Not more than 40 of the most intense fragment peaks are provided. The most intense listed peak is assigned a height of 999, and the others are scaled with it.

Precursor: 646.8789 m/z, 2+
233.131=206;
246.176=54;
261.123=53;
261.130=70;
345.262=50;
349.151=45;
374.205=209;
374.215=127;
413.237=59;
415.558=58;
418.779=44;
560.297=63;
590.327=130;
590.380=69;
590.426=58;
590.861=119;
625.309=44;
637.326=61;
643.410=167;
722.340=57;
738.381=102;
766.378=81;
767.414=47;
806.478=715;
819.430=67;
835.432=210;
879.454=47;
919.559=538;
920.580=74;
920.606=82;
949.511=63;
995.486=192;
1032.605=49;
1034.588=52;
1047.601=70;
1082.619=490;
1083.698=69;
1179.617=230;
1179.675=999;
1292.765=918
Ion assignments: 261.123 -> int(PY), 349.151 -> int(YNA), 374.205 -> b3, 643.410 -> y6, 806.478 -> y7, 835.432 -> b7, 919.559 -> y8, 1047.601 -> b9, 1082.619 -> y9, 1179.675 -> y10, 1292.765 -> prec
Best hit: LPYIYNALVVK 99%
Modifications: none
Formula: C64H101N13O15
Theoretical neutral mass: 1291.7540 Da
Error: -8.3 ppm
Bonds covered: 7 of 10
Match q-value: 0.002
Stretches of unproven order: N6-A7, L8-V9, V10-K11

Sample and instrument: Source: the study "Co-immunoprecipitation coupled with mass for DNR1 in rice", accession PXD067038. organism=Oryza sativa. The study seeks protein interactors of DNR1, a rice factor regulating nitrogen use efficiency. DNR1-Flag was immunoprecipitated from transgenic rice lines and co-purified proteins were identified by mass spectrometry. Sample conditions: strain: Zhonghua 11; genotype: pAct::DNR1-Flag transgenic; treatment: anti-Flag co-immunoprecipitation of DNR1-Flag; extract: anti-Flag immunoprecipitate, gel band. The digesting enzyme was trypsin. Note that the data were acquired on autoflex with CID fragmentation.